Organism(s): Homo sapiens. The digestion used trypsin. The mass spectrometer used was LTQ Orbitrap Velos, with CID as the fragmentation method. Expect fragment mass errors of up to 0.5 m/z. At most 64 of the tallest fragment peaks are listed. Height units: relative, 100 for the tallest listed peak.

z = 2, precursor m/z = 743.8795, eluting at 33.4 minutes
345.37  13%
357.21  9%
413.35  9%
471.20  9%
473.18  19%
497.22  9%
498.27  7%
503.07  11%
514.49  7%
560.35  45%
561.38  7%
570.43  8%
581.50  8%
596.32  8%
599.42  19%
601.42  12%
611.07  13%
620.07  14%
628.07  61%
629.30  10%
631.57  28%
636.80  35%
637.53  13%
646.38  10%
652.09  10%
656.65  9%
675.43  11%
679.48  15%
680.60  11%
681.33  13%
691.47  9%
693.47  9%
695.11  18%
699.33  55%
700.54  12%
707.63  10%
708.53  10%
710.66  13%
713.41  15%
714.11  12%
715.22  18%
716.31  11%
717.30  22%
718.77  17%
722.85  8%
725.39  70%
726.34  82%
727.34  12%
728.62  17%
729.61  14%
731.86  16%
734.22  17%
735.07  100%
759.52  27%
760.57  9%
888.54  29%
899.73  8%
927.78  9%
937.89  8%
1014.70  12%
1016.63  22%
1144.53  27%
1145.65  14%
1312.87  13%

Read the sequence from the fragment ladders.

In neutral form, the 2+ precursor at m/z 743.8795 has a mass of 1485.744 Da.

Beginning at water plus a proton (19.018), read the y ions from the C-terminus:
y ion 345.37: +326.35 = a mass that would fit Y + Y
y ion 473.18: +127.81 = K/Q
y ion 560.35: +87.17 = S
y ion 631.57: +71.22 = A
y ion 759.52: +127.95 = K/Q
y ion 888.54: +129.02 = E
y ion 1016.63: +128.09 = K/Q
y ion 1144.53: +127.90 = K/Q
Taking the last y ion from MH+ leaves 342.22 = possibly R + W (order not shown)

b ions: N-terminus first, starting mass one proton (1.007):
b ion 471.20: +470.19 = an open gap
b ion 599.42: +128.22 = K/Q
b ion 728.62: +129.20 = E
b ion 1014.70: +286.08 = an open gap
b ion 1312.87: +298.17 = an open gap
Delta (MH+ - H2O - last b): 155.87 = R

Between the cleavages of b 1312.87 and y 345.37, by the precursor mass: 170.48 = possibly A + V, or G + L/I (order not shown)

Sequence with mass gaps: <342.22>(K/Q)(K/Q)E(K/Q)AS(K/Q)<170.48>R.

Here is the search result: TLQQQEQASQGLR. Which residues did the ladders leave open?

342.22 Da is TLQ, whose residues add up to 342.190.
170.48 Da is GL, whose residues add up to 170.106.
Whole peptide: calculated 1485.754 Da, measured 1485.744.

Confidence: 99%
Explained peaks: 345.37 y3, 471.20 b4, 473.18 y4, 560.35 y5, 561.38 y5+i, 581.50 b5-H2O, 599.42 b5, 628.07 y11-H2O(2+), 631.57 y6, 636.80 y11(2+), 693.47 y12(2+), 728.62 b6, 735.07 parent-H2O(2+), 759.52 y7, 760.57 y7+i, 888.54 y8, 899.73 a8, 1014.70 b9, 1016.63 y9, 1144.53 y10, 1145.65 y10+i, 1312.87 b12